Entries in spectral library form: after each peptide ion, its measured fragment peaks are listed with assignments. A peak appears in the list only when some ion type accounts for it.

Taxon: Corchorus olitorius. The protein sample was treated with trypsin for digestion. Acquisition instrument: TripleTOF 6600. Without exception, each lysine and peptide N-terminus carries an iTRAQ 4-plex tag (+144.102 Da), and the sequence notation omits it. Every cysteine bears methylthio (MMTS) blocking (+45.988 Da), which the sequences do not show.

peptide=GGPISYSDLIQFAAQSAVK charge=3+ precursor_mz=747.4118
120.078 4 immonium F
136.074 3 immonium Y
291.217 20 y1
390.285 8 y2
461.321 2 y3
469.289 3 b4
538.312 2 b5-H2O
548.359 8 y4
556.326 3 b5
701.371 2 b6-H2O
719.387 1 b6
818.479 1 y7
903.425 1 b8-H2O
921.439 100 b8
965.563 1 y8
1034.529 25 b9
1093.625 1 y9
1147.618 2 b10
Certainty: very strong